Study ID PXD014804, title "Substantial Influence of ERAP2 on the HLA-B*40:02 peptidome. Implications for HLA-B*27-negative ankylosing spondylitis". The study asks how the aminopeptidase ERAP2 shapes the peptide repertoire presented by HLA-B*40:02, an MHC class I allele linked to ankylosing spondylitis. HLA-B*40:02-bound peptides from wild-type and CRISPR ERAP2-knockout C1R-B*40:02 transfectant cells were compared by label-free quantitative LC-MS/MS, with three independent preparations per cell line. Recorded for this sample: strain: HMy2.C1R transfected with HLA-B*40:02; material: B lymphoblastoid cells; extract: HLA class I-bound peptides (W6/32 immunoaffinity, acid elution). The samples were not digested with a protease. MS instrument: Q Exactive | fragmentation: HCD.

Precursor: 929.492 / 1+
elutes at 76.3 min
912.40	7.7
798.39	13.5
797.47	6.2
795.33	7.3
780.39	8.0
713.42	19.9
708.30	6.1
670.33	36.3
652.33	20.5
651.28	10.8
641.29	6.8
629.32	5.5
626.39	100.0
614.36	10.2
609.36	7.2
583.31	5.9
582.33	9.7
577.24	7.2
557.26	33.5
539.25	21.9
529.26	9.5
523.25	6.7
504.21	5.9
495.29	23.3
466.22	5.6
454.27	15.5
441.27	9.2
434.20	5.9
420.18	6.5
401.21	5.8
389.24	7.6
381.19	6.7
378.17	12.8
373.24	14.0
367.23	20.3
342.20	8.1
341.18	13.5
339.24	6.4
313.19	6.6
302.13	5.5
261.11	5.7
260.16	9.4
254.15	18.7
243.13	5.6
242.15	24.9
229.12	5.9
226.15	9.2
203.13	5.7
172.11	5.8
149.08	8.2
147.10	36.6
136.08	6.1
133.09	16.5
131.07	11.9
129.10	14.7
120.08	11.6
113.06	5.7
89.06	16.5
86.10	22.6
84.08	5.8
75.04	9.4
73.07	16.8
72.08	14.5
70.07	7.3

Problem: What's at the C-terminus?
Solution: The residue is leucine or isoleucine (L/I).

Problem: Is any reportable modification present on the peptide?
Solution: None to report.

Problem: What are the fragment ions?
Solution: 260.16 y2 +QL, 373.24 y3 +L, 626.39 y6 +PGV, 713.42 y7 +S, 557.26 b6, 242.15 y2-H2O, 609.36 y6-NH3, 539.25 b6-H2O, 652.33 b7-H2O, 780.39 b8-H2O, 529.26 a6, 254.15 internal PGV, 341.18 internal SPGV, 367.23 internal PGVL, 495.29 internal PGVLQ, 70.07 P immonium, 72.08 V immonium, 86.10 L/I immonium

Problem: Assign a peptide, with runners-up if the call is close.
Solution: SESPGVLQL
Assignment confidence: 0.95

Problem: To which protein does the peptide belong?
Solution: Golgin-45 (BLZF1, Q9H2G9), residues 57 to 65.

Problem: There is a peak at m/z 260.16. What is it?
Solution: Identity of m/z 260.16: y2 - the last 2 residues (QL), charge 1+.